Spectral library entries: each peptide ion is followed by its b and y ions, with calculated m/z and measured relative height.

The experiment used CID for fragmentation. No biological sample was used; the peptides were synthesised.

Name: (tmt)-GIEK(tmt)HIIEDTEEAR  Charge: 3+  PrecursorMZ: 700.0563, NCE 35
#1 246.156/20 <y2>
#2 287.192/3 <b1>
#3 375.199/7 <y3>
#4 400.276/4 <b2>
#5 443.792/10 <b4(2+)>
#6 504.241/2 <y4>
#7 512.321/42 <b5(2+)>
#8 529.318/13 <b3>
#9 568.863/35 <b6(2+)>
#10 605.289/46 <y5>
#11 606.796/14 <y10(2+)>
#12 625.405/29 <b7(2+)>
#13 689.927/14 <b8(2+)>
#14 720.316/9 <y6>
#15 747.440/100 <b9(2+)>
#16 785.425/22 <y11(2+)>
#17 797.964/6 <b10(2+)>
#18 849.358/16 <y7>
#19 862.485/35 <b11(2+)>
#20 886.576/2 <b4>
#21 906.489/3 <y13(2+)>
#22 927.006/80 <b12(2+)>
#23 962.443/48 <y8>
#24 1023.635/2 <b5>
#25 1075.527/9 <y9>
#26 1136.719/1 <b6>
#27 1212.585/5 <y10>

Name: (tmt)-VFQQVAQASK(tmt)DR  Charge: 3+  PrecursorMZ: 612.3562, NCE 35
#1 175.119/4 <y1>
#2 290.146/1 <y2>
#3 329.239/12 <b1>
#4 367.722/2 <y4(2+)>
#5 403.240/4 <y5(2+)>
#6 467.269/3 <y6(2+)>
#7 476.307/11 <b2>
#8 502.788/8 <y7(2+)>
#9 552.322/4 <y8(2+)>
#10 604.366/10 <b3>
#11 616.351/1 <y9(2+)>
#12 647.404/1 <y3>
#13 680.381/9 <y10(2+)>
#14 732.424/25 <b4>
#15 734.436/6 <y4>
#16 753.915/34 <y11(2+)>
#17 773.461/4 <b10(2+)>
#18 805.473/7 <y5>
#19 830.975/100 <b11(2+)>
#20 831.493/91 <b5>
#21 902.530/8 <b6>
#22 933.531/4 <y6>
#23 1004.569/7 <y7>
#24 1030.588/2 <b7>
#25 1101.625/1 <b8>
#26 1103.637/2 <y8>
#27 1231.696/1 <y9>
#28 1506.823/2 <y11>

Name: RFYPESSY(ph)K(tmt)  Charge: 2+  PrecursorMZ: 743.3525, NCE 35
#1 304.177/15 <b2>
#2 376.276/18 <y1>
#3 434.203/2 <b7(2+)>
#4 467.240/61 <b3>
#5 510.236/2 <y6(2+)>
#6 555.718/3 <b8(2+)>
#7 564.293/5 <b4>
#8 591.768/2 <y7(2+)>
#9 619.305/6 <y2>
#10 665.302/15 <y8(2+)>
#11 693.336/67 <b5>
#12 706.337/18 <y3>
#13 780.367/8 <b6>
#14 793.369/45 <y4>
#15 867.400/3 <b7>
#16 922.412/17 <y5>
#17 1019.465/100 <y6>
#18 1110.429/7 <b8>
#19 1182.528/18 <y7>
#20 1329.597/19 <y8>